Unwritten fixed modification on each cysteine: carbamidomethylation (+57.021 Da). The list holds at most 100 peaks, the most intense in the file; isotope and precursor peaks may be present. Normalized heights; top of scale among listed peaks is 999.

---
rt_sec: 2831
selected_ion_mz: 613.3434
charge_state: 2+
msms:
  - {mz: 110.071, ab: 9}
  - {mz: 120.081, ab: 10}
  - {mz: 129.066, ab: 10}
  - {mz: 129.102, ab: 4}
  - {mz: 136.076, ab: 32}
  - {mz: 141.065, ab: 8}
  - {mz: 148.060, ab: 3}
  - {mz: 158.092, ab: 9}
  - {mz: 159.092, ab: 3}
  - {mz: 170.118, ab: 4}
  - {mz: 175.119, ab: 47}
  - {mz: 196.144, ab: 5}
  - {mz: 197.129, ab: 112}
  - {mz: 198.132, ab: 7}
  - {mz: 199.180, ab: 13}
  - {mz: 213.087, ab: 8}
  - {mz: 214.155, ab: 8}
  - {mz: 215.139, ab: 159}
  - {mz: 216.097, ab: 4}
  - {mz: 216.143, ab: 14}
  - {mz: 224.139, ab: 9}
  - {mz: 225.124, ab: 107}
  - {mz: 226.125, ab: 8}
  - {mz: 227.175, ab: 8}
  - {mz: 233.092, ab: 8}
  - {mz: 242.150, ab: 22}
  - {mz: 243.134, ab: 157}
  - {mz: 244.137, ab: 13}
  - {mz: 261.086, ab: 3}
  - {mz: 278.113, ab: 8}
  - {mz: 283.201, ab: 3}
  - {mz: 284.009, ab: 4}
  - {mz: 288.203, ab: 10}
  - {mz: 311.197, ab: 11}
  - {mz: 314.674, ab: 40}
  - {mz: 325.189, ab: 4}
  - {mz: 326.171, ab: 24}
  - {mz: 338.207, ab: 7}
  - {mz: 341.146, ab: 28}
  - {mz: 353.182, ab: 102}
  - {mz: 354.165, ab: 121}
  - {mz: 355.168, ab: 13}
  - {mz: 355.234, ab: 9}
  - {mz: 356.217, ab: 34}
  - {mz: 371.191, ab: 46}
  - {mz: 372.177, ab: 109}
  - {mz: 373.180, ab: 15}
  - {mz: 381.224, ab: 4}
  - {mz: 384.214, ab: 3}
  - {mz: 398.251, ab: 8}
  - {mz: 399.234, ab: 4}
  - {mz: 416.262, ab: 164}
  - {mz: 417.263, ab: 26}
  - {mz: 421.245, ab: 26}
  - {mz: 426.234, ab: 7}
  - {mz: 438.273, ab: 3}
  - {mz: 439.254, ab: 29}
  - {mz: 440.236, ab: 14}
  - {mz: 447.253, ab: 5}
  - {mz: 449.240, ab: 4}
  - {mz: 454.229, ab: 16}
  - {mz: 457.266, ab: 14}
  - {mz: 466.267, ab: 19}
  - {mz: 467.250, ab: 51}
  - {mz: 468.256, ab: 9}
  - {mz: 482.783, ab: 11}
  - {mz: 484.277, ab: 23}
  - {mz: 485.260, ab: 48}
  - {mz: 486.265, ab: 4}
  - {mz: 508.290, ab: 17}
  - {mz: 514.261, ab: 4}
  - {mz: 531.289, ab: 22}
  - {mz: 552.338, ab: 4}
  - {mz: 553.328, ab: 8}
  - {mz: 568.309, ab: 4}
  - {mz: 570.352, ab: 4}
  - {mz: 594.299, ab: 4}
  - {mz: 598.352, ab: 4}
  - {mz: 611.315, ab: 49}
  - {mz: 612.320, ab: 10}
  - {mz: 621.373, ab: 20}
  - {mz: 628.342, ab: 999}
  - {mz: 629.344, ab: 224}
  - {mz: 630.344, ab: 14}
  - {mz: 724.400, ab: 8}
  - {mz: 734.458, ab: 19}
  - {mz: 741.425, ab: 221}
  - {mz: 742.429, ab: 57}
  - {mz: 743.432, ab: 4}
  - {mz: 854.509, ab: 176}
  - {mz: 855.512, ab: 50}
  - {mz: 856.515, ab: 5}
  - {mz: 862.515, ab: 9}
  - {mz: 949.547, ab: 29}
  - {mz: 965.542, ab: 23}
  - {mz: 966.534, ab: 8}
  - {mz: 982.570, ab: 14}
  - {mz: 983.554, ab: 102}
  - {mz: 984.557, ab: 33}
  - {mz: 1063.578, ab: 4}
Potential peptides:
1) ELQ[Deamidated]LIPDQLR	98%
Modified residues: deamidation on Q3; Molecular formula: C54H92N14O18; Calculated mass: 1224.6714 Da; Precursor mass error: +0.7 ppm; Matched intensity: 83%; Protein's organism: Homo sapiens; Precursor neutral mass: 1224.672 Da; Residues the ladder does not order: E1-L2
Peak assignments:
| m/z | ion |
|---|---|
| 158.092 | y1-NH3 |
| 175.119 | y1 |
| 199.180 | int. LI-CO |
| 213.087 | int. PD |
| 214.155 | int. QL-CO |
| 215.139 | a2 |
| 216.143 | a2 13C |
| 225.124 | b2-H2O |
| 226.125 | b2-H2O 13C |
| 227.175 | int. LI |
| 242.150 | int. QL |
| 243.134 | b2 |
| 244.137 | b2 13C |
| 288.203 | y2 |
| 314.674 | y5^2 |
| 326.171 | int. IPD |
| 341.146 | int. PDQ |
| 354.165 | b3-H2O |
| 355.168 | b3-H2O 13C |
| 356.217 | int. LQ[Deamidated]L |
| 372.177 | b3 |
| 373.180 | b3 13C |
| 398.251 | y3-H2O |
| 399.234 | y3-NH3 |
| 416.262 | y3 |
| 417.263 | y3 13C |
| 439.254 | int. LIPD |
| 454.229 | int. IPDQ |
| 457.266 | a4 |
| 467.250 | b4-H2O |
| 468.256 | b4-H2O 13C |
| 485.260 | b4 |
| 486.265 | b4 13C |
| 514.261 | y4-NH3 |
| 531.289 | y4 |
| 611.315 | y5-NH3 |
| 612.320 | y5-NH3 13C |
| 628.342 | y5 |
| 629.344 | y5 13C |
| 630.344 | y5 13C2 |
| 724.400 | y6-NH3 |
| 741.425 | y6 |
| 742.429 | y6 13C |
| 743.432 | y6 13C2 |
| 854.509 | y7 |
| 855.512 | y7 13C |
| 856.515 | y7 13C2 |
| 965.542 | y8-H2O |
| 966.534 | y8-NH3 |
| 983.554 | y8 |
| 984.557 | y8 13C |

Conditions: Sample from Homo sapiens. Digested with trypsin. Peptides were fragmented with HCD.